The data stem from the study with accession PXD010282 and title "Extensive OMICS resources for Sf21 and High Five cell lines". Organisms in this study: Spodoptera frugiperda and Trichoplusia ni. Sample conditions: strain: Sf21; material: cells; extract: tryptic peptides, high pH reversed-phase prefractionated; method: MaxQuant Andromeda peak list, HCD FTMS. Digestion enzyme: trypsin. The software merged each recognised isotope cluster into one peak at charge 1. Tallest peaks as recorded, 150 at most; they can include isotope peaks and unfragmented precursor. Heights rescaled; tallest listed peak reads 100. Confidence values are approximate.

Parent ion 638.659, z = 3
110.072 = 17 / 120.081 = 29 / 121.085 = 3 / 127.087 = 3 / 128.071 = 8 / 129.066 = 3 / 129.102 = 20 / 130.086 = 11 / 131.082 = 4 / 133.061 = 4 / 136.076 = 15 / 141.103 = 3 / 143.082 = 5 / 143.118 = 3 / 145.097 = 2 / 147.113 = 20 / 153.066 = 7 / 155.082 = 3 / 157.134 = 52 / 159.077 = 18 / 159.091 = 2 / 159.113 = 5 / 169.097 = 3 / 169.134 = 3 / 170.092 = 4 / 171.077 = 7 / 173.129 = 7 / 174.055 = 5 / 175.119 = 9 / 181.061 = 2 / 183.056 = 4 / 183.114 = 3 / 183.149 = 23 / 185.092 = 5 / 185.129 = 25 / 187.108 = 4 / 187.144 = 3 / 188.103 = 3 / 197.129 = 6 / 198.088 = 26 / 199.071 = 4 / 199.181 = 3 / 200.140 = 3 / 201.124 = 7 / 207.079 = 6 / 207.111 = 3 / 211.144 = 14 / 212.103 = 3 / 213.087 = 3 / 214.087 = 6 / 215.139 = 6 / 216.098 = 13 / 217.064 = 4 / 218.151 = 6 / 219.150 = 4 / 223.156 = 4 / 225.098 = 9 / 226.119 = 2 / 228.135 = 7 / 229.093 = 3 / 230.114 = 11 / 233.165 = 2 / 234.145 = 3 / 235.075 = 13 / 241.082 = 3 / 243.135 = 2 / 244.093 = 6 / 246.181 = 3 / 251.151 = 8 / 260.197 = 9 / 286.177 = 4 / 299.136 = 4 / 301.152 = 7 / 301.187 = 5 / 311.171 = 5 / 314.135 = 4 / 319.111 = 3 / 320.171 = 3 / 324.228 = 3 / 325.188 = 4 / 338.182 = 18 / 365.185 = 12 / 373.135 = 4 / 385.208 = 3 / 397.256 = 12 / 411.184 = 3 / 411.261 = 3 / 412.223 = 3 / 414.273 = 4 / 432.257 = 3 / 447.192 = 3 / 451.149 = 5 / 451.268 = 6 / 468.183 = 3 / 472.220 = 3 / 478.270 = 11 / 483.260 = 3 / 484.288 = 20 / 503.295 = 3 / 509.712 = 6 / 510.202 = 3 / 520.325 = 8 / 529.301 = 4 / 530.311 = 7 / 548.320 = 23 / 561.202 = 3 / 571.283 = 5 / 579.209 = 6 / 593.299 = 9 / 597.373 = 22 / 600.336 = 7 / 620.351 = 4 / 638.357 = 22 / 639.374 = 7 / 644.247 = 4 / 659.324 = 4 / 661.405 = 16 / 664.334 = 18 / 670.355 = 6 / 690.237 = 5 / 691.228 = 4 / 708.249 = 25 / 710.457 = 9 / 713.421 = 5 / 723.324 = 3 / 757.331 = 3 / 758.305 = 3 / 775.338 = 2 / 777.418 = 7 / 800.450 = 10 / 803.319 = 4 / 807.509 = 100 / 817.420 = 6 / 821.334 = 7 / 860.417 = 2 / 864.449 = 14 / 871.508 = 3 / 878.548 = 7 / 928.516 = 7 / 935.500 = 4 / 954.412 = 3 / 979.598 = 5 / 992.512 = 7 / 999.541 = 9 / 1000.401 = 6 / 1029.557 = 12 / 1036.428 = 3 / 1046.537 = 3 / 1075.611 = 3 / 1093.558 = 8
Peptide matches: {"M(ox)STDQEINTAPIISHIK": "99%"}
Mods: oxidation on M1
Elemental formula: C81H136N22O29S
Calculated monoisotopic mass: 1912.9564 Da
Explained intensity: 36%
Precursor neutral mass: 1912.955 Da
Peptide ends: one end was not made by the enzyme
Order not shown by the fragments: M1-S2, T3-D4
Explained peaks: y1 at 147.11; y2 at 260.20; y3 at 397.26; y4 at 484.29; y5 at 597.37; y6 at 710.46; y7 at 807.51; y8 at 878.55; y9 at 979.60; b2 at 235.08; b4 at 451.15; b5 at 579.21; b6 at 708.25; b7 at 821.33; b9 at 1036.43; y1-18 at 129.10; y1-17 at 130.09; b2-64 at 171.08; b2-18 at 217.06; b5-18 at 561.20; b6-18 at 690.24; b6-17 at 691.23; b7-18 at 803.32; a2 at 207.08; internal ISH-18 at 320.17; internal PII at 324.23; internal ISH at 338.18; internal DQE at 373.14; internal PIIS at 411.26; internal IISH at 451.27; internal PIISH at 548.32; internal PIISHI at 661.41; immonium H at 110.07